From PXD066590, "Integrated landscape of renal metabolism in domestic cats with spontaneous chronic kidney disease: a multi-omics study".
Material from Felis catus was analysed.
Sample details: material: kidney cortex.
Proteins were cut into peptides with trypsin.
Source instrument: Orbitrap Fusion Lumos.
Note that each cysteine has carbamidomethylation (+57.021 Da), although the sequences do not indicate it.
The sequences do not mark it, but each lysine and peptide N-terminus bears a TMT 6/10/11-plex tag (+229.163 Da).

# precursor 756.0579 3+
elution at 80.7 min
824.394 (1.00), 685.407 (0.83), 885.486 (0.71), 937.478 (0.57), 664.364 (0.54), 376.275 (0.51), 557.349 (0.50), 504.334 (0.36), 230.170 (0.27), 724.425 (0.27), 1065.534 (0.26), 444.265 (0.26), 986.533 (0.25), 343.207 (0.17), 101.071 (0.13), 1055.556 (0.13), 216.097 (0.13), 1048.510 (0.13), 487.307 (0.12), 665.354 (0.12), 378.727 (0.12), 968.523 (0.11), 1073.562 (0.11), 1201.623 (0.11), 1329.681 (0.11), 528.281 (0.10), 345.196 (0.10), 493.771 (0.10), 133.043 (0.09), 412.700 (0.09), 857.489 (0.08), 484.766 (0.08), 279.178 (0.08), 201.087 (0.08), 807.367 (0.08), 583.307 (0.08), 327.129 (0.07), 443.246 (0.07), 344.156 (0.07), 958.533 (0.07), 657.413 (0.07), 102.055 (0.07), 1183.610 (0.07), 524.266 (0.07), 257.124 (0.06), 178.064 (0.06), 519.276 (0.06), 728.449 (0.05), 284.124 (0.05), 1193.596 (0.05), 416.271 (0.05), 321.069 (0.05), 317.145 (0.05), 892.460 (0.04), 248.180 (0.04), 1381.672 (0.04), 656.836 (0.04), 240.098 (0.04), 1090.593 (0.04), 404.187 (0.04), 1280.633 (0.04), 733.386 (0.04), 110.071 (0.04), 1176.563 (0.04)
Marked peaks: 824.39 y_4; 685.41 b_4; 885.49 b_6; 937.48 y_5; 664.36 y_3; 376.28 y_1; 557.35 b_3; 504.33 y_2; 230.17 cleaved tag; 1065.53 y_6; 444.27 b_2; 986.53 b_7; 101.07 Imm-Q; 1055.56 b_8-H2O; 216.10 int. SQ; 1048.51 y_6-NH3; 487.31 y_2-NH3; 968.52 b_7-H2O; 1073.56 b_8; 1201.62 b_9; 1329.68 b_10; 345.20 b_1; 133.04 Imm-C(cam); 412.70 y_4++; 857.49 a_6; 201.09 int. AE; 807.37 y_4-NH3; 344.16 int. SQQ; 958.53 a_7; 657.41 a_4; 102.06 Imm-E; 1183.61 b_9-H2O; 257.12 int. QQ; 1193.60 y_7; 416.27 a_2; 321.07 int. CC; 317.15 int. TSQ; 1381.67 y_9; 404.19 y_4-NH3++; 1280.63 y_8; 1176.56 y_7-NH3
Assignment: DVLQAETSQQLCCQK [0.99]
Calculated monoisotopic mass: 2265.1499 Da
Precursor mass error: +0.9 ppm
Explained intensity: 82%
Backbone bonds with an ion: 13 of 14